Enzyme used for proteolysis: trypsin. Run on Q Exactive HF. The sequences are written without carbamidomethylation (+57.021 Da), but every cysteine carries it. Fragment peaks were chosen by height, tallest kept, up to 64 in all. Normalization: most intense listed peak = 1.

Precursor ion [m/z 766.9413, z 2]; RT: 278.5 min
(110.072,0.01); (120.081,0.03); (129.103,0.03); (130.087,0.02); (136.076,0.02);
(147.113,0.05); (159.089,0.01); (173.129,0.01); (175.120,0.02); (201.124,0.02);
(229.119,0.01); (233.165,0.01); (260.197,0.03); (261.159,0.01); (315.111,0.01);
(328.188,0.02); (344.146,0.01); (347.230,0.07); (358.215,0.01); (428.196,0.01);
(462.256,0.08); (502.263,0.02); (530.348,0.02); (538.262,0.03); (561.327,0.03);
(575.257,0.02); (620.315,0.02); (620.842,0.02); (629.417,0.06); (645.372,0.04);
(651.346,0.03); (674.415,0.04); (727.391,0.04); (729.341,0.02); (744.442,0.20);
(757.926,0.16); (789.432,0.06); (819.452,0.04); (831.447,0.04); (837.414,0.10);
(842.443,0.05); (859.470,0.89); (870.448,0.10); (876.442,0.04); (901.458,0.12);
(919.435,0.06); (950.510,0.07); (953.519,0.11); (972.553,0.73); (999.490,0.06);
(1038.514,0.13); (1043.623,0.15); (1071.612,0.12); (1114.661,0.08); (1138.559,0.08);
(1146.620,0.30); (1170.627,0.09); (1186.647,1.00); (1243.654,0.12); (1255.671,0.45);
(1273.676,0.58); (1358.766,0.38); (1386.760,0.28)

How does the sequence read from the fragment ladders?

The neutral mass calculated from the precursor m/z 766.9413 and charge 2+ is 1531.868 Da.

Start at 19.018 (water plus a proton) and follow the y series from the C-terminus:
y1 147.113: +128.095 = K
y2 260.197: +113.084 = L/I
y3 347.230: +87.033 = S
y4 462.256: +115.026 = D
y5 561.327: +99.071 = V
y6 674.415: +113.088 = L/I
y7 789.432: +115.017 = D
Interval from the last y ion to the full peptide (MH+): 743.44 = an unresolved gap

b ladder from the N-terminus, baseline proton = 1.007:
b? 530.348: +529.341 = an unresolved gap
b? 629.417: +99.069 = V
b? 744.442: +115.025 = D
b? 859.470: +115.028 = D
b? 972.553: +113.083 = L/I
b? 1071.612: +99.059 = V
b? 1186.647: +115.035 = D
b? 1273.676: +87.029 = S
b? 1386.760: +113.084 = L/I
Final b -> MH+ less water: 128.10 = K

Combined: {529.341}VDDLVDSLK. These steps give only the mass of each gap. Each L may be isoleucine.

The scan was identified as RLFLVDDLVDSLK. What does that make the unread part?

The gap of 529.341 is RLFL, calculated 529.338.
Total: 1531.861 Da calculated, 1531.868 Da from the precursor.

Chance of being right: 99%
Peak annotations:
* 147.113 = y1
* 260.197 = y2
* 347.230 = y3
* 462.256 = y4
* 561.327 = y5
* 674.415 = y6
* 789.432 = y7
* 502.263 = y9(2+)
* 530.348 = b4
* 629.417 = b5
* 744.442 = b6
* 859.470 = b7
* 972.553 = b8
* 1071.612 = b9
* 1186.647 = b10
* 1273.676 = b11
* 1386.760 = b12
* 129.103 = y1-18
* 130.087 = y1-17
* 1358.766 = y12-18
* 842.443 = b7-17
* 1255.671 = b11-18
* 1043.623 = a9
* 757.926 = precursor-18(2+)
* 173.129 = int(SL-28)
* 201.124 = int(SL)
* 229.119 = int(DL)
* 233.165 = int(LF-28)
* 261.159 = int(LF)
* 328.188 = int(LVD)
* 344.146 = int(DDL)
* 120.081 = immonium F